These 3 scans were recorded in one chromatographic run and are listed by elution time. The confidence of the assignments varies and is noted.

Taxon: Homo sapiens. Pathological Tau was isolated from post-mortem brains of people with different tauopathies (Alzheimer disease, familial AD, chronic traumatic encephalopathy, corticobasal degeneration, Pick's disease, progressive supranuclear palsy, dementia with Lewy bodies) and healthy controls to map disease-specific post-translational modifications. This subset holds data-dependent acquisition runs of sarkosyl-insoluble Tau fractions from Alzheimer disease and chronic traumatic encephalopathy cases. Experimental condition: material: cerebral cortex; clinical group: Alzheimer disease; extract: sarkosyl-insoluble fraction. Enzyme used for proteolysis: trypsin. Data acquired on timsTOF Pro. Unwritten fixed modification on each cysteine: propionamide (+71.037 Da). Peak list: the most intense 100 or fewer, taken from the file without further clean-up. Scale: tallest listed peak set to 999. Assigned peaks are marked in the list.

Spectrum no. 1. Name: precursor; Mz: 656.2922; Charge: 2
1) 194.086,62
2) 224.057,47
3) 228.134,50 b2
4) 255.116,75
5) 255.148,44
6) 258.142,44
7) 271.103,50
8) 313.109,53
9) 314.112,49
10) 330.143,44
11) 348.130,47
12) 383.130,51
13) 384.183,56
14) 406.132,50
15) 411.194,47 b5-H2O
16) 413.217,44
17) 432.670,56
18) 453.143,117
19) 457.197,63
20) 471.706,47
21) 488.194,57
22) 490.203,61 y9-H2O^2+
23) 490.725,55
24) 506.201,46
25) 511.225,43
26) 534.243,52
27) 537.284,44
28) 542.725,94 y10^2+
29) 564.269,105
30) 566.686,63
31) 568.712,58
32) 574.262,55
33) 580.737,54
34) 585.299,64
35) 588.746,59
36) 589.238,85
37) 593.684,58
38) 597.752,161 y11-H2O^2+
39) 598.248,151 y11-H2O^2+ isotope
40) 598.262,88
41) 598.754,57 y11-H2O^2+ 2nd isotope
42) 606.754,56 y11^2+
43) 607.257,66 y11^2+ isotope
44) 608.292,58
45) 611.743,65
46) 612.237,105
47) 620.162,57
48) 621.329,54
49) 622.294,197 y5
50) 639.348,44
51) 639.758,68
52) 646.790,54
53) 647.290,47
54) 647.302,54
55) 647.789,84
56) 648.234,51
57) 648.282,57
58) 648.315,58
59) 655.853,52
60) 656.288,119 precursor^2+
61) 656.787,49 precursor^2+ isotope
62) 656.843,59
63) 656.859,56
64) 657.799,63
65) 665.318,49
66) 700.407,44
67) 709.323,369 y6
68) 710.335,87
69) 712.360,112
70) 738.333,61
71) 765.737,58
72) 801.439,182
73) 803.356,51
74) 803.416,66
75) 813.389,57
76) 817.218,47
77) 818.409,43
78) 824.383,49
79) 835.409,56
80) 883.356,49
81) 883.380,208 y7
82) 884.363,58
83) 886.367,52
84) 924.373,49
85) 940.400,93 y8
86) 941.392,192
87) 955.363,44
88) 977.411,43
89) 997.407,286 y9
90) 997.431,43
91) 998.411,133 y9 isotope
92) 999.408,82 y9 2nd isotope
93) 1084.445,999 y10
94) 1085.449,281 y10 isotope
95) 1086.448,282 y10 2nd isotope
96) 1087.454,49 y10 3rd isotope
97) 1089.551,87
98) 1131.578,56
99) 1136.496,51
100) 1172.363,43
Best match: VQSGGCSANDFR
ID confidence: confident, 99%
Other candidates: none
Backbone bonds with an ion: 7 of 11

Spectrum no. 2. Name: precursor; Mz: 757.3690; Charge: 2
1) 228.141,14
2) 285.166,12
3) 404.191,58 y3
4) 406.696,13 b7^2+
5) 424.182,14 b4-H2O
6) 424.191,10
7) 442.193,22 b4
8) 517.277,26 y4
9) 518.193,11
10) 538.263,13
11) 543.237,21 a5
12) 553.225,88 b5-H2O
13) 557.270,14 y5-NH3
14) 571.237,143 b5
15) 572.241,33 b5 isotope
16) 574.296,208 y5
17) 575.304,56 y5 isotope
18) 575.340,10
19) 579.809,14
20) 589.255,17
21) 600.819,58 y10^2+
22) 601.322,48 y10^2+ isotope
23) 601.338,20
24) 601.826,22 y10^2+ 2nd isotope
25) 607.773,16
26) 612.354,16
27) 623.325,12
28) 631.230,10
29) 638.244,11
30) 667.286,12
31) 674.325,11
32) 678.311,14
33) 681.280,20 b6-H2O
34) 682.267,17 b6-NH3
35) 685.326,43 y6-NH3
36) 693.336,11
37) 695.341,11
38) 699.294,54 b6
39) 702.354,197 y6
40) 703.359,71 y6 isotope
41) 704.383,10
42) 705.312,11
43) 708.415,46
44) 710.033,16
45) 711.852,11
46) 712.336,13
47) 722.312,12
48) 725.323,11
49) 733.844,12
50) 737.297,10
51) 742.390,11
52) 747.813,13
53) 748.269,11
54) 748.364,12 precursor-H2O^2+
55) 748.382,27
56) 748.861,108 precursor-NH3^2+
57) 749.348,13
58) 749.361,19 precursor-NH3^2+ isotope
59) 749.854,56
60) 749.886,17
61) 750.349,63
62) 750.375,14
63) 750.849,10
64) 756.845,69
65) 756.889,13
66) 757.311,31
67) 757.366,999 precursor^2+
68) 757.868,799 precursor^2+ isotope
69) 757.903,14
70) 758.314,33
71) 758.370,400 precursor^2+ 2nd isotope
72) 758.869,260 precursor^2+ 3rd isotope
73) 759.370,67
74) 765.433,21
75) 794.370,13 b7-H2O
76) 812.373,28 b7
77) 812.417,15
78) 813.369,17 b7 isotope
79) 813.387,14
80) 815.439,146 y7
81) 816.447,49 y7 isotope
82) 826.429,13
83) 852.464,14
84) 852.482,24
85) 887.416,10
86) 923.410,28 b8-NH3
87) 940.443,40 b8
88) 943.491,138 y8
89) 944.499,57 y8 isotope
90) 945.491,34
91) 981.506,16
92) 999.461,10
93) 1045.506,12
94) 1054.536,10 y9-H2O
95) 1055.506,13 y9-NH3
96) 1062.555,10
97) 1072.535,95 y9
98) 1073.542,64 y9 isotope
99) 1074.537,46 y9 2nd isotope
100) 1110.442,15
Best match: SN[Ammonia-loss]EKEQLQGLNDR
ID confidence: leaning, 70%
Other candidates: another sequence or form - doubtful, 30%

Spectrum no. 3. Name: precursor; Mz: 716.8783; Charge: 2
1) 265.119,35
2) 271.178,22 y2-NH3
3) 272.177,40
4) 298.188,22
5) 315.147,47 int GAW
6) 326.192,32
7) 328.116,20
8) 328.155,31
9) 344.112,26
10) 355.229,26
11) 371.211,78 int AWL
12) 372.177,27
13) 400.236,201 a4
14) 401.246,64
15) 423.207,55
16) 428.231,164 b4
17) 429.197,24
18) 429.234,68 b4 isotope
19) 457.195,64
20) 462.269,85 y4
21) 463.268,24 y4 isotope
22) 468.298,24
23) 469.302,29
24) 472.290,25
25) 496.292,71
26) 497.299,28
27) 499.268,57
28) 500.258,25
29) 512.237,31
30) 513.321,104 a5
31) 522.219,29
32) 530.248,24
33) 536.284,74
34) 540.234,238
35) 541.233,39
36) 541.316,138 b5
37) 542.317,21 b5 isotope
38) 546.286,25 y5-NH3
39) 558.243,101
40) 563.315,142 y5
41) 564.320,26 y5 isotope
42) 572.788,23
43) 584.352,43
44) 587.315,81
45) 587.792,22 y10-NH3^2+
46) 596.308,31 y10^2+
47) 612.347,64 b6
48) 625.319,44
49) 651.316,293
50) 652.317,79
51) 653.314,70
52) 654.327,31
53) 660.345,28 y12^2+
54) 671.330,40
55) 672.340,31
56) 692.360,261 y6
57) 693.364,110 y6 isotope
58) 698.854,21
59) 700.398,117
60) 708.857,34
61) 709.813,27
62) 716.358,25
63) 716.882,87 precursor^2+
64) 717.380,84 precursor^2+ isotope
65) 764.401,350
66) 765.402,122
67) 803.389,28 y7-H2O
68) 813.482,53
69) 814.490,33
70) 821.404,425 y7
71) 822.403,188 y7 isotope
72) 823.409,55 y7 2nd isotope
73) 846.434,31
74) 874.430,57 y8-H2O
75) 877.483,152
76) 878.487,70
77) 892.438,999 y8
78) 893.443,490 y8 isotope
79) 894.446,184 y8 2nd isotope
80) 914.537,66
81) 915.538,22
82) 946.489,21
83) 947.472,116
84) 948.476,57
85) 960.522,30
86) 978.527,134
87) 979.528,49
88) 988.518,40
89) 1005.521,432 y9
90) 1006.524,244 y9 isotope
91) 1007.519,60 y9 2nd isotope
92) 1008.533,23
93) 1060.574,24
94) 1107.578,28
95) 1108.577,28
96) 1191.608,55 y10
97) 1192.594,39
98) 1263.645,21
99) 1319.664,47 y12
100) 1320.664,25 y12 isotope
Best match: LGAWLAEETSSLR
ID confidence: confident, 99%
Other candidates: none
Backbone bonds with an ion: 8 of 12